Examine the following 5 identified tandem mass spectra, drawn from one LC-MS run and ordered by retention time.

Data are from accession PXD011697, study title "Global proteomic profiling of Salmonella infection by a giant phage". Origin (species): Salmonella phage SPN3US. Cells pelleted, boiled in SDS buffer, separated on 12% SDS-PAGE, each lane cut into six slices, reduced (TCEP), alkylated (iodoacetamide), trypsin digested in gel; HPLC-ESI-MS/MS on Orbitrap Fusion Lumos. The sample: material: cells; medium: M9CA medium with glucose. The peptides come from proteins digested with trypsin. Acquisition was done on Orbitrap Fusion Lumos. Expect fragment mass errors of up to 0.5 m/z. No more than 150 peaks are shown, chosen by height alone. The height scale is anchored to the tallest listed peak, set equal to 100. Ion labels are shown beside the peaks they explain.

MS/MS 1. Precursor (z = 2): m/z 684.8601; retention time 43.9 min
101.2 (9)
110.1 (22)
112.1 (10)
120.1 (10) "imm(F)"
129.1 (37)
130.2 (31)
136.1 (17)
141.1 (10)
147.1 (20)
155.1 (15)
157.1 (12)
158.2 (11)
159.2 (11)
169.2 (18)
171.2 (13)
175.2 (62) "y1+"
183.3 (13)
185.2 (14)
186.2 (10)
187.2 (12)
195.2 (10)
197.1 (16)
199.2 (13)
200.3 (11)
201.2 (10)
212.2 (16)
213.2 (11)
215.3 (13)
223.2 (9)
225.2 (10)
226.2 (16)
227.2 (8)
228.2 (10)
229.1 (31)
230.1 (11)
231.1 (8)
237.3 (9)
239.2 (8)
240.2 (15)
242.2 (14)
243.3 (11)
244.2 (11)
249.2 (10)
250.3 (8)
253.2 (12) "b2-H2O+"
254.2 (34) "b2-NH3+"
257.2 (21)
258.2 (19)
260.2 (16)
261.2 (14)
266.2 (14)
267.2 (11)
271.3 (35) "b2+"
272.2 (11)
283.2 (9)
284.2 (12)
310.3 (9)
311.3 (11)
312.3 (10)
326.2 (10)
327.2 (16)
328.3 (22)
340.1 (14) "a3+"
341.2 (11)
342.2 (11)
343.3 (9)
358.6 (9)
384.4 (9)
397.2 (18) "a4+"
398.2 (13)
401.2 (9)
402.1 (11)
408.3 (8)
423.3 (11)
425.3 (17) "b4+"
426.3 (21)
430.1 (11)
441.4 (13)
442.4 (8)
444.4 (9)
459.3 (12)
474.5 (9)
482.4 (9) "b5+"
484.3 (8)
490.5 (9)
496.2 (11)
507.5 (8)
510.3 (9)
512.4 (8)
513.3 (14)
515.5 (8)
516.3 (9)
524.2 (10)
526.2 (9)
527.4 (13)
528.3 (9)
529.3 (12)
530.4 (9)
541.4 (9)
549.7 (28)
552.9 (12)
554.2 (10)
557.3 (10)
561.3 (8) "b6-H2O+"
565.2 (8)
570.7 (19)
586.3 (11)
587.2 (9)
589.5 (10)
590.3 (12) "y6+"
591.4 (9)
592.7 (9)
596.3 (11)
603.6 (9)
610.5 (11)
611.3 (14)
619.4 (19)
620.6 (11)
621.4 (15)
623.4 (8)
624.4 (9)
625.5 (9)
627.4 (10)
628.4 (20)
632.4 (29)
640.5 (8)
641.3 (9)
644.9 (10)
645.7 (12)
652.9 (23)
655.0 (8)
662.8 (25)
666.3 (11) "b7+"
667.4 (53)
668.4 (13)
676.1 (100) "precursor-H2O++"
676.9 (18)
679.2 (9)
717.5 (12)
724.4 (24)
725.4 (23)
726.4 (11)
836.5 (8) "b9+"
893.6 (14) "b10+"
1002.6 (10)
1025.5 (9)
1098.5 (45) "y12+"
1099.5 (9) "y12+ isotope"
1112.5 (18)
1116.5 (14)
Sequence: NRPGGPSLGGPGFR, probability 0.99
Chemical formula: C59H93N21O17
Precursor mass error: -0.1 ppm
Explained intensity: 19%
Observed mass: 1367.706 Da

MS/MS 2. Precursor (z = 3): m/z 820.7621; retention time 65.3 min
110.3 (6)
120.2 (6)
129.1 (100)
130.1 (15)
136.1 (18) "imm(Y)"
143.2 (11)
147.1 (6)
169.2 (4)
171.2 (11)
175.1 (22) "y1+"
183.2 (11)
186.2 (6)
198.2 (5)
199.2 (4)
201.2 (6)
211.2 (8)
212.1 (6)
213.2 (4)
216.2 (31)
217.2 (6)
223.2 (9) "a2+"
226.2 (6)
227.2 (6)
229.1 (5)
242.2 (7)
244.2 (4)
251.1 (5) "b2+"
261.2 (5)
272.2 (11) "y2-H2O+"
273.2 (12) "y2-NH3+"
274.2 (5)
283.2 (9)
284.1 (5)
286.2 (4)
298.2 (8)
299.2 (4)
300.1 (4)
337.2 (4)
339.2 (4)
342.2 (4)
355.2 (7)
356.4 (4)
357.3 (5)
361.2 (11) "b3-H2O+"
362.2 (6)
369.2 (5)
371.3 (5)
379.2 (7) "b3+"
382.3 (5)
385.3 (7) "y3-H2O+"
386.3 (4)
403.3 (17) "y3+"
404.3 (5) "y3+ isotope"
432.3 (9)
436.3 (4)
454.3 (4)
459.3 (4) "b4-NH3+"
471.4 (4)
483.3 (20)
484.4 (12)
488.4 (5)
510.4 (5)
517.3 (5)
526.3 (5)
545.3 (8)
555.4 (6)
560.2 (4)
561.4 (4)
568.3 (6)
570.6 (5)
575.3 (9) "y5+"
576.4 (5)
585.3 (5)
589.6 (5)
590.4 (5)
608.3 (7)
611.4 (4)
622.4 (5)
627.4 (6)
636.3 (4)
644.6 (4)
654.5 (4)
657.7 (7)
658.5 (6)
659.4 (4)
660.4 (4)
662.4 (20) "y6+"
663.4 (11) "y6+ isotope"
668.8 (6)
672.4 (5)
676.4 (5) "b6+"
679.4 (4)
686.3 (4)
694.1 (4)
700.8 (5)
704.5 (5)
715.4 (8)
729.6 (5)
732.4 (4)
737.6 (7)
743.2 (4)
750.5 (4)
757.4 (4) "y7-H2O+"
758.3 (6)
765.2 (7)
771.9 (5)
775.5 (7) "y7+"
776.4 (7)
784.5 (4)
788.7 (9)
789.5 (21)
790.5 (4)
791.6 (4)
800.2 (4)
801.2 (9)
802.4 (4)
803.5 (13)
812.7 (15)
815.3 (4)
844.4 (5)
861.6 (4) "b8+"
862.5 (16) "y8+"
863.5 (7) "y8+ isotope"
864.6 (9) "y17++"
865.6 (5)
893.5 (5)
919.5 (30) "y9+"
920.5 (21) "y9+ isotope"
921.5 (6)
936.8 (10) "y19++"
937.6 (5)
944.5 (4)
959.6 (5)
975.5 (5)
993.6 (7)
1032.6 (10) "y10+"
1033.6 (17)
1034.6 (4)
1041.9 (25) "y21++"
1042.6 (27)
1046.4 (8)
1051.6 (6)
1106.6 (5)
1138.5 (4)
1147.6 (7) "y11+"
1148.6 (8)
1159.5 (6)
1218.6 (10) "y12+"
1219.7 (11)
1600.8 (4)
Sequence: YSKPISGKPNAVADLGSLSGDLDR, probability 0.99
Chemical formula: C106H174N30O37
Precursor mass error: -0.5 ppm
Explained intensity: 28%
Observed mass: 2459.264 Da

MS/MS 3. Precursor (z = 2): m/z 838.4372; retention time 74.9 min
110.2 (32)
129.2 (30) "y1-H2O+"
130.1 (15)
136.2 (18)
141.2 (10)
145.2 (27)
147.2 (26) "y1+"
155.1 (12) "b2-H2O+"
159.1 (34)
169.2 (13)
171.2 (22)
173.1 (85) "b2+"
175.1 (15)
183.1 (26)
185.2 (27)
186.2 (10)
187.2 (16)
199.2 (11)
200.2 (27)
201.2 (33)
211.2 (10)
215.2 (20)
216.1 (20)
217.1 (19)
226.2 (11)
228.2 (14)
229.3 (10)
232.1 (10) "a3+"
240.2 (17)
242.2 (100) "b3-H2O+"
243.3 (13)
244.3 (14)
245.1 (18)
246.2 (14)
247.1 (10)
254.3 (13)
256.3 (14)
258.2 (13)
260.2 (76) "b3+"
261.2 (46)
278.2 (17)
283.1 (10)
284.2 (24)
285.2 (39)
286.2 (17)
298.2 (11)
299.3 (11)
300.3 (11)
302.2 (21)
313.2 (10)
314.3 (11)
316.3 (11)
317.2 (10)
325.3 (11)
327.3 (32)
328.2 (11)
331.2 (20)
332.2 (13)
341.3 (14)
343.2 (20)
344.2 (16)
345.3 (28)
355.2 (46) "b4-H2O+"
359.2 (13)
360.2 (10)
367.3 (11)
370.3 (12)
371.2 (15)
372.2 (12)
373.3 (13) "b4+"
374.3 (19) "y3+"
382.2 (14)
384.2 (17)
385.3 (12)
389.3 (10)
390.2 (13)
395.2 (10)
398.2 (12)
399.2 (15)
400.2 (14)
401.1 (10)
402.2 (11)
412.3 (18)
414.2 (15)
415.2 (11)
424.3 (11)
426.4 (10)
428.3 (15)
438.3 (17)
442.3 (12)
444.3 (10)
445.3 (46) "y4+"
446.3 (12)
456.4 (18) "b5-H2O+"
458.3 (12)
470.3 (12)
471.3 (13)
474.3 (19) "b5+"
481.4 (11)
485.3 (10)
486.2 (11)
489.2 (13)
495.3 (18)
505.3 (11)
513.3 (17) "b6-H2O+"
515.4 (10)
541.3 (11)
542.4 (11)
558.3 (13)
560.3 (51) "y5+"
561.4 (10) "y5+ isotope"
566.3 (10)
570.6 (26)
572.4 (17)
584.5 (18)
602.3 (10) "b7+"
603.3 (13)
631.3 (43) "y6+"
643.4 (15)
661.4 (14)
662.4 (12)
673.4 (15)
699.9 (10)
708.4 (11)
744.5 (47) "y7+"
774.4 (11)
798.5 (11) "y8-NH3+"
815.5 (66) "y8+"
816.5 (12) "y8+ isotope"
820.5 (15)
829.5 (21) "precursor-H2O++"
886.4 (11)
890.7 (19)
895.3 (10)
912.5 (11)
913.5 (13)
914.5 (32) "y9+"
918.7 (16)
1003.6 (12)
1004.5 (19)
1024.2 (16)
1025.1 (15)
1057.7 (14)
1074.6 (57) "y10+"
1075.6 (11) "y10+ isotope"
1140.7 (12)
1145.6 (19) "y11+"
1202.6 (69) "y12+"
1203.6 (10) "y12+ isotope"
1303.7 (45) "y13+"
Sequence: TASITGAC(cam)VALADALNK, probability 0.99
Chemical formula: C70H122N20O25S
Precursor mass error: -0.7 ppm
Explained intensity: 36%
Observed mass: 1674.860 Da

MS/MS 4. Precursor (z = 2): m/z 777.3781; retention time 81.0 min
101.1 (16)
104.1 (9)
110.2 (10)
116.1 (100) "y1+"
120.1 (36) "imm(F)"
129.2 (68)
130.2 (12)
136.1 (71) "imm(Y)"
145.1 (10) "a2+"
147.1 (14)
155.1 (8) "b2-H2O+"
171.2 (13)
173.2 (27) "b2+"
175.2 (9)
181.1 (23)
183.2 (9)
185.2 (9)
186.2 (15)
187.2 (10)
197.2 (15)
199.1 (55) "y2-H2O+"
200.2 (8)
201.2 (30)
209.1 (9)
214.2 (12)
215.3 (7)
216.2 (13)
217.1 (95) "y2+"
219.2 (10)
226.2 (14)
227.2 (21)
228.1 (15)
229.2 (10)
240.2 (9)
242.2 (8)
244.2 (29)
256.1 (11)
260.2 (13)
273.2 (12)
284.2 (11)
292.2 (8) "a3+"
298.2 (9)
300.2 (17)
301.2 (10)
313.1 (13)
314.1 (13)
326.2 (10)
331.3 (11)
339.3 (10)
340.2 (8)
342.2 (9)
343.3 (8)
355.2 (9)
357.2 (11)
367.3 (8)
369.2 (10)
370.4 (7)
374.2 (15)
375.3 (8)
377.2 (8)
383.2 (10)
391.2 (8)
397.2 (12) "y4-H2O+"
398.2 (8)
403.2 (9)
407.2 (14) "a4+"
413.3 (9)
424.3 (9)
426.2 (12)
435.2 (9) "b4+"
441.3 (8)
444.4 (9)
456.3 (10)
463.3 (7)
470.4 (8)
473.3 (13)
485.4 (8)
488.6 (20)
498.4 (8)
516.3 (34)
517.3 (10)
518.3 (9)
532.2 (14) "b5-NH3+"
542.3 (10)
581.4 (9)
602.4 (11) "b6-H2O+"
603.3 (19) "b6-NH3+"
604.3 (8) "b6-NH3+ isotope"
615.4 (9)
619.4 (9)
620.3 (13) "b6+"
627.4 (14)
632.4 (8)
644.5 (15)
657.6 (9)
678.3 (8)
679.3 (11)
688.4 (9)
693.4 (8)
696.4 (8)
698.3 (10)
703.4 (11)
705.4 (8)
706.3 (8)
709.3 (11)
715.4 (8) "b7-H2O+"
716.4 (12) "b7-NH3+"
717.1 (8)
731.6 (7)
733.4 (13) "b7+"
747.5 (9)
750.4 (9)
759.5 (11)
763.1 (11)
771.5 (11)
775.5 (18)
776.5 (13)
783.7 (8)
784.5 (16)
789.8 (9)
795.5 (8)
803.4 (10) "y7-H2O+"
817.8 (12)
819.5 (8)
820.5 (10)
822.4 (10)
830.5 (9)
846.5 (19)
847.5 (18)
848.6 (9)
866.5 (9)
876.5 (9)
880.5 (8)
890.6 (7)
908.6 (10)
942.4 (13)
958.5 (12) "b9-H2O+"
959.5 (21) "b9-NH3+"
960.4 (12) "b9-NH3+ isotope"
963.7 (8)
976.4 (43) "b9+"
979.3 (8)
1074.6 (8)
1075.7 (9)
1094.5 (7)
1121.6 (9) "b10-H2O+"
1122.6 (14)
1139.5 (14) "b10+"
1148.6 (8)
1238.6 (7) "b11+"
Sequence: TAFDNALNEYVVTP, probability 0.99
Chemical formula: C70H104N16O24
Precursor mass error: +0.5 ppm
Explained intensity: 32%
From protein: Uncharacterized protein (SPN3US_0246, G5DEY9)
Organism: Salmonella phage
Observed mass: 1552.742 Da

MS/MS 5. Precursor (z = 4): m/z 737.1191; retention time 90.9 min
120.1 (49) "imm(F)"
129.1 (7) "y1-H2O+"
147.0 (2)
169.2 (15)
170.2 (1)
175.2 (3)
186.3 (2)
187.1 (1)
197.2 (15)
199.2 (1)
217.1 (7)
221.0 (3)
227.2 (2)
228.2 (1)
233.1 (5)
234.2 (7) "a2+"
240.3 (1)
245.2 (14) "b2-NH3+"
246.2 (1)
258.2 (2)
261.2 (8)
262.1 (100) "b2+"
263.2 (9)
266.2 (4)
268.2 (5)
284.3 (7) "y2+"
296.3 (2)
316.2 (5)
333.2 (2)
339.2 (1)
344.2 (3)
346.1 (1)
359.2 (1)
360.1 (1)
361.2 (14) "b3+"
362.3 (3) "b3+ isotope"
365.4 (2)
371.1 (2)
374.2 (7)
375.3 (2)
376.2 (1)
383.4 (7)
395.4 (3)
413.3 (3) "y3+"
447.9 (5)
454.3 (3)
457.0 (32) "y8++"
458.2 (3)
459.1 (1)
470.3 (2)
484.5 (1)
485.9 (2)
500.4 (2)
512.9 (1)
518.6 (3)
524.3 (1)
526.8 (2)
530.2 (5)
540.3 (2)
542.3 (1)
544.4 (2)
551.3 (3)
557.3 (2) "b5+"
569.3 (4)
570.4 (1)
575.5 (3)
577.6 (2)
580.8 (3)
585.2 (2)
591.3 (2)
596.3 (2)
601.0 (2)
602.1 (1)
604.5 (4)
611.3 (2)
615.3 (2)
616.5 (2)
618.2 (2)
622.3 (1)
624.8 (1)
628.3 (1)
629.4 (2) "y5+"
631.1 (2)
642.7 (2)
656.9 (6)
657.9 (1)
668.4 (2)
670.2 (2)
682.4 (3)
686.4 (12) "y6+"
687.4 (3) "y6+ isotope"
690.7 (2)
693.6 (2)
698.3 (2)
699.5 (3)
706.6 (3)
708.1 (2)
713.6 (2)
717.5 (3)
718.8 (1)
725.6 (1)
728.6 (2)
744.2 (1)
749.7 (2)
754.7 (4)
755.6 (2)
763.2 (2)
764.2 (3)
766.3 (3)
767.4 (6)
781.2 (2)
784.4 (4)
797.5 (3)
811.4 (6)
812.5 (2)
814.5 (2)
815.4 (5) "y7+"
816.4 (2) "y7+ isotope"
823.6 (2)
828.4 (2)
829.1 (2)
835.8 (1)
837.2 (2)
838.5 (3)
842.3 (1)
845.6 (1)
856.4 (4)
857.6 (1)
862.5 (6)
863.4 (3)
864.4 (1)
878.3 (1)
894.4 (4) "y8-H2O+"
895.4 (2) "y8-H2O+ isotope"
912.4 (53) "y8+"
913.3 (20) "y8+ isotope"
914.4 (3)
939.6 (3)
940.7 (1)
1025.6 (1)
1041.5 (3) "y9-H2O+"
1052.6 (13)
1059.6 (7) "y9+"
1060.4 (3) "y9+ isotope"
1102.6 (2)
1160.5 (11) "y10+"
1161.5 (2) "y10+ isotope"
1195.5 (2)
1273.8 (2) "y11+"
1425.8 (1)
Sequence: FNVPVADADLEKLPYITFPEGSEEHK, probability 0.99
Chemical formula: C135H201N31O43
Precursor mass error: -0.7 ppm
Explained intensity: 52%
Observed mass: 2944.447 Da